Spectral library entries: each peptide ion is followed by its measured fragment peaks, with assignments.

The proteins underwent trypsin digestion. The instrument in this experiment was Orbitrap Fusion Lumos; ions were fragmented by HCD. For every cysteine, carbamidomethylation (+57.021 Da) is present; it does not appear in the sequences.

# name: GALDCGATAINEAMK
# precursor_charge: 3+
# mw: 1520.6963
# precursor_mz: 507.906
101.07: 21.4 = a2
102.06: 15.7 = imm. E
104.05: 15.3 = imm. M
120.08: 92.8
129.07: 12.2 = b2
129.10: 100.0 = y1-H2O
130.09: 24.0 = y1-NH3
136.08: 70.9
143.12: 14.8
147.11: 49.4 = y1
157.13: 36.4
171.11: 13.1
173.09: 12.3
173.13: 25.0
175.12: 27.5
185.13: 14.1
185.17: 26.8
197.13: 13.5
199.18: 53.2
201.12: 24.2
207.11: 15.3
215.14: 17.7
217.14: 45.3
227.18: 19.5
229.12: 14.6
233.17: 14.4
244.17: 38.0
249.16: 13.0
250.12: 78.8
260.20: 20.9
278.11: 15.4
278.15: 21.8 = y2
283.14: 14.1
402.25: 14.6
453.21: 12.6
482.27: 14.0
483.29: 13.3
490.24: 12.9
501.31: 25.9
560.32: 13.7
589.30: 28.8
592.28: 40.1 = y5
600.37: 14.5
602.35: 26.0
604.82: 15.4
606.33: 16.0
607.33: 41.1
614.29: 13.1
615.33: 13.5
623.34: 60.1
641.84: 12.9
663.87: 18.5
664.87: 21.4
671.88: 20.6
701.42: 13.6
705.36: 35.1 = y6
714.40: 39.8
730.39: 17.0
733.39: 14.7
736.43: 65.7
776.40: 21.4 = y7
789.44: 25.1
797.42: 12.5
877.45: 15.2 = y8
Est. probability: 99%

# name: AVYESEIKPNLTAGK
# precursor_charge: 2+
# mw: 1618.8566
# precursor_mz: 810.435
112.05: 6.8
129.10: 26.8 = y1-H2O
130.09: 7.8 = y1-NH3
136.08: 78.2 = imm. Y
143.12: 50.9 = a2
147.11: 15.1 = y1
171.11: 25.0 = b2
175.12: 12.2
186.12: 8.1 = y2-H2O
204.13: 41.1 = y2
217.08: 5.5 = internal-ES
265.12: 16.1 = internal-YE-CO
275.17: 30.4 = y3
289.16: 10.3
293.11: 38.9 = internal-YE
325.19: 5.5 = internal-PNL
334.18: 28.8 = b3
362.14: 6.9 = internal-YES-H2O
369.18: 6.0
376.22: 21.8 = y4
380.15: 11.6 = internal-YES
410.17: 5.1
426.24: 5.3 = internal-PNLT
428.18: 7.3
435.23: 6.4 = a4
463.22: 16.1 = b4
479.26: 6.0
484.28: 14.2
491.18: 6.8
497.27: 5.3 = internal-PNLTA
509.19: 8.9 = internal-YESE
523.25: 6.0
532.24: 9.4 = b5-H2O
541.26: 6.8
550.25: 5.6 = b5
554.33: 7.1
579.33: 18.6 = y11(2+)
589.26: 29.7
625.37: 5.8
643.85: 12.3 = y12(2+)
657.33: 11.1
661.29: 13.7 = b6-H2O
679.30: 15.1 = b6
682.39: 8.3 = y7-H2O
683.39: 4.9
700.40: 100.0 = y7
716.38: 5.8 = y13-H2O(2+)
725.39: 55.3 = y13(2+)
774.92: 6.2 = y14(2+)
791.32: 9.6
792.38: 7.0 = b7
801.93: 8.0 = prec-NH3(2+)
802.39: 12.4
802.89: 14.4
828.50: 50.7 = y8
862.36: 17.3
941.58: 30.1 = y9
961.43: 22.2
964.47: 10.1
1060.49: 18.9
1070.62: 14.1 = y10
1157.66: 40.1 = y11
1286.70: 15.1 = y12
1449.76: 7.9 = y13
Est. probability: 99%

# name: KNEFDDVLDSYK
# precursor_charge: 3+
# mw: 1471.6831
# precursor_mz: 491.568
102.06: 11.8 = imm. E
104.05: 21.7
110.07: 16.0
120.08: 100.0 = imm. F
129.10: 64.4 = y1-H2O
130.09: 22.0 = y1-NH3
136.08: 92.1 = imm. Y
141.10: 14.2
143.12: 24.7
147.11: 38.6 = y1
152.11: 36.7
157.13: 30.2
159.09: 10.0
159.11: 11.5
173.13: 12.8
175.12: 27.3
185.13: 10.7
185.17: 44.7
187.11: 21.9
187.14: 11.3
191.12: 21.4
199.18: 10.9
200.14: 9.8
201.12: 15.1
213.16: 26.2
215.14: 17.4
221.13: 18.1
226.12: 11.9 = b2-NH3
229.12: 13.6
242.15: 9.5
244.17: 12.3
249.12: 12.3
249.16: 24.0
251.15: 9.0
254.14: 9.4
279.17: 8.8
300.19: 15.3
310.18: 17.3 = y2
340.19: 10.6
372.19: 11.6 = b3
386.22: 19.0
397.21: 32.9 = y3
512.24: 68.2 = y4
538.78: 14.9
574.30: 59.0
584.34: 13.3
594.83: 13.6
599.38: 32.0
614.29: 10.7
614.36: 9.3
625.32: 98.4 = y5
629.37: 15.6
633.33: 17.5
634.28: 14.4 = b5
658.34: 27.9
672.36: 22.3
704.38: 22.3
724.39: 9.2 = y6
738.38: 12.8
749.31: 90.3 = b6
766.37: 16.0
771.43: 24.5
799.48: 20.8
848.38: 23.0 = b7
Est. probability: 99%

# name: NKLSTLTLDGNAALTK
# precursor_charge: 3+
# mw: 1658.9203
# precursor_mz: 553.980
101.07: 15.1
102.06: 13.0
120.08: 45.4
129.10: 71.9 = y1-H2O
130.09: 18.0 = y1-NH3
131.08: 64.6
136.08: 74.7
143.12: 35.0
147.11: 39.9 = y1
157.13: 15.0
159.08: 30.4
173.13: 21.7
175.12: 28.5
185.09: 13.8
185.17: 28.2
187.14: 37.3
199.18: 21.3
201.12: 65.9
203.10: 58.3
215.14: 22.1
216.10: 16.7
228.14: 17.2
229.12: 30.3
231.10: 72.0
248.16: 17.8 = y2
251.10: 16.8
261.16: 17.3
279.10: 44.8
300.18: 14.2 = y6-H2O(2+)
478.28: 18.1
516.32: 43.0 = a5
543.30: 17.5
544.31: 21.0 = b5
549.32: 18.9
587.26: 23.6
599.35: 100.0 = y6-H2O
609.35: 65.5
629.40: 22.3 = a6
644.30: 13.0
645.37: 13.0
650.36: 27.4
657.39: 26.0 = b6
666.86: 30.2
674.39: 47.9 = y7
713.40: 42.4
715.34: 18.8
715.84: 20.4
716.30: 29.9
720.35: 29.4
740.43: 28.8 = b7-H2O
751.92: 25.2
758.44: 26.9 = b7
765.39: 48.3
779.32: 14.5
789.41: 97.5 = y8
817.48: 16.5
826.48: 21.0
844.36: 14.3
878.47: 75.7
902.50: 32.6 = y9
908.47: 13.1
995.50: 13.2
1003.54: 13.9 = y10
1049.60: 13.7
Est. probability: 98%

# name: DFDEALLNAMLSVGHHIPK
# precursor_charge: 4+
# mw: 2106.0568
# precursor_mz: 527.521
120.08: 32.2 = imm. F
129.10: 18.6 = y1-H2O
133.09: 9.3
147.11: 15.4 = y1
157.13: 15.0 = internal-AL-CO
158.09: 12.2
173.13: 8.0 = internal-LS-CO
173.45: 15.4
185.13: 9.3 = internal-AL
199.18: 9.2
201.09: 13.9 = internal-EA
201.12: 8.1 = internal-LS
217.08: 16.9 = internal-DE-CO
217.14: 11.6
226.16: 14.2 = y2-H2O
228.13: 16.3 = internal-LN
235.11: 100.0 = a2
243.13: 8.8
244.13: 7.9 = internal-SVG
244.17: 99.3 = y2
245.08: 40.9 = internal-DE
248.16: 12.5
263.10: 20.9 = b2
316.11: 50.1 = internal-DEA
317.13: 11.2 = internal-NAM
337.19: 10.0
347.23: 9.6
357.25: 11.0 = y3
378.13: 18.8 = b3
429.20: 11.5 = internal-DEAL
437.75: 28.1 = y8(2+)
445.23: 8.8 = internal-GHHI
469.24: 12.1
476.27: 12.8
487.25: 9.6
494.29: 47.9 = y9(2+)
507.17: 15.0 = b4
559.81: 29.6 = y10(2+)
560.20: 8.7 = b5-H2O
578.21: 51.6 = b5
589.36: 20.3
595.33: 23.6 = y11(2+)
600.33: 13.0
631.33: 16.2
643.84: 13.0 = y12-NH3(2+)
652.35: 60.8 = y12(2+)
688.39: 18.9 = y6
691.29: 31.3 = b6
700.38: 8.4 = y13-NH3(2+)
700.88: 8.4 = y13-NH3(2+) isotope
702.44: 19.8
708.89: 26.3 = y13(2+)
744.41: 12.9
765.44: 8.1 = y14(2+)
787.46: 10.4 = y7
800.95: 9.0 = y15(2+)
831.48: 14.4
832.49: 18.2
874.49: 32.4 = y8
902.52: 10.6
903.52: 15.6
974.56: 9.9
987.57: 16.4 = y9
1060.54: 19.3
Est. probability: 99%